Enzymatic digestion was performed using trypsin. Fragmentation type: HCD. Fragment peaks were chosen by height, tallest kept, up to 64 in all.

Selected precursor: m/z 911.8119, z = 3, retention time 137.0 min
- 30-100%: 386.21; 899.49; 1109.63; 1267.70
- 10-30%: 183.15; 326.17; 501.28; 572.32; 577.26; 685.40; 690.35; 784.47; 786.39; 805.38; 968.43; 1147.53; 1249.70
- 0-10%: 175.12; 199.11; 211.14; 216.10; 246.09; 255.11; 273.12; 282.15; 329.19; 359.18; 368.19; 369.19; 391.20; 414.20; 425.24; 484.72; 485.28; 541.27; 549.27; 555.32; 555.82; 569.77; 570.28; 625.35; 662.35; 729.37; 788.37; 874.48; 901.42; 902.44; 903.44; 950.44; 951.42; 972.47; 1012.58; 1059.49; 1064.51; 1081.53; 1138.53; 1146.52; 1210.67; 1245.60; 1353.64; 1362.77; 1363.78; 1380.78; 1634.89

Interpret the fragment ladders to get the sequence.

The precursor sits at m/z 911.8119 with charge 3+, so the neutral mass is 2732.414 Da.

y series, read from the C-terminus, beginning at water plus a proton (19.018):
y1 175.12: +156.10 = R
y3 329.19: +154.07 = a gap that may be G + P (this step gives no order)
y4 386.21: +57.02 = G
y5 485.28: +99.07 = V
y6 572.32: +87.04 = S
y7 685.40: +113.08 = L/I
y8 784.47: +99.07 = V
y9 899.49: +115.02 = D
y10 1012.58: +113.09 = L/I
y11 1109.63: +97.05 = P
y12 1210.67: +101.04 = T
y13 1267.70: +57.03 = G
y14 1380.78: +113.08 = L/I
Remainder from the last y ion to MH+: 1352.64 = an unresolved gap

The b series is read from the N-terminus and starts from a proton (1.007):
b2 199.11: +198.10 = a gap that may be P + T (this step gives no order)
b4 414.20: +215.09 = a gap that may be N + T, or Q + S (this step gives no order)
b5 577.26: +163.06 = Y
b6 690.35: +113.09 = L/I
b7 805.38: +115.03 = D
b8 968.43: +163.05 = Y
b9 1081.53: +113.10 = L/I
b? 1353.64: +272.11 = an unresolved gap

Result: [198.10][215.09]YLDYL[272.11]LGTPLDVLSVG[154.07]R, incomplete where a mass is shown. Leu and Ile weigh the same, so both are written L.

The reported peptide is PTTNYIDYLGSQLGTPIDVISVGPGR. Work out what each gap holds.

PT weighs 198.100, for the gap of 198.10.
TN weighs 215.091, for the gap of 215.09.
GSQ weighs 272.112, for the gap of 272.11.
PG weighs 154.074, for the gap of 154.07.
Total: 2732.402 Da calculated, 2732.414 Da from the precursor.

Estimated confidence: almost certain
Annotation: y1 (175.12) | PI-CO internal (183.15) | b2 (199.11) | PI internal (211.14) | TN internal (216.10) | GSQ-H2O internal (255.11) | GSQ internal (273.12) | b3-H2O (282.15) | PID internal (326.17) | y3 (329.19) | y4-NH3 (369.19) | y4 (386.21) | NYI internal (391.20) | b4 (414.20) | PIDV internal (425.24) | y5 (485.28) | a5 (549.27) | y11^2 (555.32) | y6 (572.32) | b5 (577.26) | y13-H2O^2 (625.35) | a6 (662.35) | y7 (685.40) | b6 (690.35) | y8 (784.47) | b7 (805.38) | y9 (899.49) | b8 (968.43) | y10 (1012.58) | b9 (1081.53) | y11 (1109.63) | b10 (1138.53) | y12 (1210.67) | y13-H2O (1249.70) | y13 (1267.70) | b12 (1353.64) | y14-H2O (1362.77) | y14-H2O 13C (1363.78) | y14 (1380.78) | y17-H2O (1634.89)